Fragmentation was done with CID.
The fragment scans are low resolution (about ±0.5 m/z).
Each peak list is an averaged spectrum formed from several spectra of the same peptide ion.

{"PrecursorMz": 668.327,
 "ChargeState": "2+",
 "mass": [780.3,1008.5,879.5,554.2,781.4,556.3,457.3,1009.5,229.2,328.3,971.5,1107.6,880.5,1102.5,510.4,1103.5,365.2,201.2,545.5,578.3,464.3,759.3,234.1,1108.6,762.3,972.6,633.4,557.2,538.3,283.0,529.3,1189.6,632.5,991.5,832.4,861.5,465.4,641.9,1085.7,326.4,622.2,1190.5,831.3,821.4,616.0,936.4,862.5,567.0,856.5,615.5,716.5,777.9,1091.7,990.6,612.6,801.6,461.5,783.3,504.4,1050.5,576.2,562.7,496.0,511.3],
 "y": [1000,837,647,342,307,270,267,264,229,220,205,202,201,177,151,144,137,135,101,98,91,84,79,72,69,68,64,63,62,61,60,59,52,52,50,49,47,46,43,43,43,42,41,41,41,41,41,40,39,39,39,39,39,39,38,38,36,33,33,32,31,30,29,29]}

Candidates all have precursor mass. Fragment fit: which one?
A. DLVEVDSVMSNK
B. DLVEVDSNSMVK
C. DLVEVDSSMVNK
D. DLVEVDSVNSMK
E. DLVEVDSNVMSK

E

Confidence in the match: 99%
Fragment ions:
a2: 201.2
b2: 229.2
y2: 234.1
b3: 328.3
y3: 365.2
b4: 457.3
y4: 464.3
b5-H2O: 538.3
y10-H2O 2+: 545.5
y10 2+: 554.2
b5: 556.3
b5 iso1: 557.2
y5: 578.3
y7-H2O: 762.3
y7: 780.3
y7 iso1: 781.4
y8-H2O: 861.5
y8: 879.5
y8 iso1: 880.5
b9: 971.5
b9 iso1: 972.6
y9-NH3: 991.5
y9: 1008.5
y9 iso1: 1009.5
b10: 1102.5
b10 iso1: 1103.5
y10: 1107.6
y10 iso1: 1108.6
b11: 1189.6
b11 iso1: 1190.5